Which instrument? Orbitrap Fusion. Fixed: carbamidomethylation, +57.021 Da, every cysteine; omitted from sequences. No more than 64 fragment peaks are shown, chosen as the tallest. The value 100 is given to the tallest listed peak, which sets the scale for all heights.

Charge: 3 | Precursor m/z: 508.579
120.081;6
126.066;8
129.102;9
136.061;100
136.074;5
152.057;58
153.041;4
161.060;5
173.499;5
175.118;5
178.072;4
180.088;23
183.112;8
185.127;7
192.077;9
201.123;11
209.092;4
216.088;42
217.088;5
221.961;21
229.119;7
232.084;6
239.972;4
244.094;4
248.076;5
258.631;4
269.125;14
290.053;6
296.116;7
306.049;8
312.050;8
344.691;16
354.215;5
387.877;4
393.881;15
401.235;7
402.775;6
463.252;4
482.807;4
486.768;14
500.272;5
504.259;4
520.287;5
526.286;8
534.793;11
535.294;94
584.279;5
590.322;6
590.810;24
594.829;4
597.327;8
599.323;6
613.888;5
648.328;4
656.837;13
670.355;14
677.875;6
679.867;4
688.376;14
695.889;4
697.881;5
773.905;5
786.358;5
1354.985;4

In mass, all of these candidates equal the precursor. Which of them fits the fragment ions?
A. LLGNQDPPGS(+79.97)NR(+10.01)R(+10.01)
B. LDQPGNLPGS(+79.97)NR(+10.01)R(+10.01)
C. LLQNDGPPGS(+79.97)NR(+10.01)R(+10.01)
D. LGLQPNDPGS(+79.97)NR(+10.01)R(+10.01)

Pick B, LDQPGNLPGS(+79.97)NR(+10.01)R(+10.01). The b and y ion matches total 3 for A, 5 for B, 2 for C and 2 for D.

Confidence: high, 99%
Peak assignments:
* 185.13 = y1
* 786.36 = y6
* 584.28 = y10(2+)
* 648.33 = y11(2+)
* 229.12 = b2
* 688.38 = y6-H3PO4
* 344.69 = y6-H3PO4(2+)
* 401.24 = y7-H3PO4(2+)
* 486.77 = y9-H3PO4(2+)
* 535.29 = y10-H3PO4(2+)
* 599.32 = y11-H3PO4(2+)
* 656.84 = y12-H3PO4(2+)
* 201.12 = a2
* 269.13 = internal PGN